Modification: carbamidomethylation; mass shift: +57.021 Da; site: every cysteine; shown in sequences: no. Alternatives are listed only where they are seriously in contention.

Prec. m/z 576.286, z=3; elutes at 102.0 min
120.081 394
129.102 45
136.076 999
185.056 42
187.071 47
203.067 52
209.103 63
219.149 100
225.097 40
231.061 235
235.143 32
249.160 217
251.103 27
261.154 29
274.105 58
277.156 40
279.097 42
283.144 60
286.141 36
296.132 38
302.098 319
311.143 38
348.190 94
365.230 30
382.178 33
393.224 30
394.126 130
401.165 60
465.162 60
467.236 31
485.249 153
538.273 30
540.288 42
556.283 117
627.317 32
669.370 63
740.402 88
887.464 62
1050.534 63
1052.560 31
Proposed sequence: LYDDAVYFAIAHSNK [99%]
Calculated mass: 1725.8362 Da | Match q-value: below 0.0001 | Species: Proteus mirabilis
Peaks accounted for:
120.081 394 immonium F
129.102 45 y1-H2O
136.076 999 immonium Y
185.056 42 ?
187.071 47 internal-DA
203.067 52 internal-DD-CO
209.103 63 internal-AH
219.149 100 ?
225.097 40 internal-HS
231.061 235 internal-DD
235.143 32 ?
249.160 217 a2
251.103 27 internal-YD-CO
261.154 29 y2
274.105 58 ?
277.156 40 b2
279.097 42 internal-YD
283.144 60 ?
286.141 36 internal-DAV
296.132 38 internal-AHS
302.098 319 internal-DDA
311.143 38 ?
348.190 94 y3
365.230 30 ?
382.178 33 internal-YFA
393.224 30 internal-AIAH
394.126 130 internal-YDD
401.165 60 internal-DDAV
465.162 60 internal-YDDA
467.236 31 y4-H2O
485.249 153 y4
538.273 30 y5-H2O
540.288 42 ?
556.283 117 y5
627.317 32 ?
669.370 63 y6
740.402 88 y7
887.464 62 y8
1050.534 63 y9
1052.560 31 ?

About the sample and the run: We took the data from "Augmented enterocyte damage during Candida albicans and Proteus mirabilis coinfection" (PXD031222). Species listed for the study: Candida albicans and Proteus mirabilis HI4320. The sample: strain: HI4320; medium: KBM cell culture medium; treatment: none (unconditioned medium); time: 5 h. Protease used: trypsin. Note that the instrument was Q Exactive HF.